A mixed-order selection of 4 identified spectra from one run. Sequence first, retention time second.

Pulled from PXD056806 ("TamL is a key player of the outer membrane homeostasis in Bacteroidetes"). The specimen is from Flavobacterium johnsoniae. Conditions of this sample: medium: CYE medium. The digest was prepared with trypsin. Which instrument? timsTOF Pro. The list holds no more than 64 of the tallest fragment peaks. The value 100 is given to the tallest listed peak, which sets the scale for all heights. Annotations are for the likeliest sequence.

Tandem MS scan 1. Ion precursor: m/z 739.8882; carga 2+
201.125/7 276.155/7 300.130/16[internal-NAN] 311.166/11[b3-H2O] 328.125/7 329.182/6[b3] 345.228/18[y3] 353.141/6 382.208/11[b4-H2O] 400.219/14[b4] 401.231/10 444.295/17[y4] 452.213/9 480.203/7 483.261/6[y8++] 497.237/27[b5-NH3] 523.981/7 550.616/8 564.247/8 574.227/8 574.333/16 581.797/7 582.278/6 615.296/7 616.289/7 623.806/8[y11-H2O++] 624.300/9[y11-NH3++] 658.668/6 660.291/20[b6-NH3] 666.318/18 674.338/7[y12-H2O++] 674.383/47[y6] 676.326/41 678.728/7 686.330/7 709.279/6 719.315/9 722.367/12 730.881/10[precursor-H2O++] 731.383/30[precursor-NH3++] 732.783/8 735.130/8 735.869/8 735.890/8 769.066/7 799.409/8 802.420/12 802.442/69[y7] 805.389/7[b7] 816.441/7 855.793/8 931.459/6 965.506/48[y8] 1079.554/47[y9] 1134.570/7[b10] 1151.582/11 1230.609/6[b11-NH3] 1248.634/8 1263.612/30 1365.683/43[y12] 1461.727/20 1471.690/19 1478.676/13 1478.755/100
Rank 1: ITNANYQTEVLGR
Chance of being right: 0.99
Also possible: n/a
tR = 59.6 min

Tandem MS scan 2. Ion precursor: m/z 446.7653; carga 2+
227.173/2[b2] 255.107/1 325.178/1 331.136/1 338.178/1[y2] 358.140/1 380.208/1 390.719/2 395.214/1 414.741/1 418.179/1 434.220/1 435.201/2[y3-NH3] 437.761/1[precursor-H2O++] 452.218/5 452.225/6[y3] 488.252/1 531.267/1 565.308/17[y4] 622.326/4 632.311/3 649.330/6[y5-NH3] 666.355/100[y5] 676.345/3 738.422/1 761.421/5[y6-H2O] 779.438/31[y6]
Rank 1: LLTLNYR
Chance of being right: 0.99
Also possible: n/a
tR = 48.9 min

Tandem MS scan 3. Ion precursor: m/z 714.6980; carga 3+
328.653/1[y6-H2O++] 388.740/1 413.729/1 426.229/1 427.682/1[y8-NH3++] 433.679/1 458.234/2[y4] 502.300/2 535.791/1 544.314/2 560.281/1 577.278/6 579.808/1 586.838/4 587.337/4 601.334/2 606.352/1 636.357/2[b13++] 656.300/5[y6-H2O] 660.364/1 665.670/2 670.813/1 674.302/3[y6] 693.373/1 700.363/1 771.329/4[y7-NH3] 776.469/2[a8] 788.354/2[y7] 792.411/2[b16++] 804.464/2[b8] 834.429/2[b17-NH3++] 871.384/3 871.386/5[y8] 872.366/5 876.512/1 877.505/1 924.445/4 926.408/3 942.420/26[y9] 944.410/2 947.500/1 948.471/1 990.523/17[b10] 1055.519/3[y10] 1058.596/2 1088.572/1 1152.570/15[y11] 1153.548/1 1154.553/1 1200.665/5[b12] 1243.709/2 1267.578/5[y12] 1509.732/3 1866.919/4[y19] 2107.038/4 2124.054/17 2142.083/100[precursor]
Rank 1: FKTSGLGIADPIAT(-18.01)NDTPEGR
Chance of being right: 0.90
Also possible: n/a
tR = 58.7 min

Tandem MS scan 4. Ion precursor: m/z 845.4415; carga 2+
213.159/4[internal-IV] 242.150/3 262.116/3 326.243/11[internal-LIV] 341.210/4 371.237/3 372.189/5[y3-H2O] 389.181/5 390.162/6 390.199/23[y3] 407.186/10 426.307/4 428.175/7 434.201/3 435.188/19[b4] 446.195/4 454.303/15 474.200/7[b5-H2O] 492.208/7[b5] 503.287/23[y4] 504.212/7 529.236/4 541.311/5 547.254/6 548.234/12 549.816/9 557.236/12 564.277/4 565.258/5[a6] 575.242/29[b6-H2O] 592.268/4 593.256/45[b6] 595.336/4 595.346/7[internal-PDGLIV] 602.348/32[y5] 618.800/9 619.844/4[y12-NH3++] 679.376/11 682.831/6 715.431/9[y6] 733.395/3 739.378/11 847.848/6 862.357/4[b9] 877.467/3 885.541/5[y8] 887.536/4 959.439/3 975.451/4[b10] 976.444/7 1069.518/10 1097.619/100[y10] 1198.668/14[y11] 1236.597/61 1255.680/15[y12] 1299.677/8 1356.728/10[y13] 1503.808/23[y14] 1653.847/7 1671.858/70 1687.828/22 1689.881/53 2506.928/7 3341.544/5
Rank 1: AN(+0.98)FTGTPDGLIVIENK
Chance of being right: 0.98
Also possible: n/a
tR = 69.9 min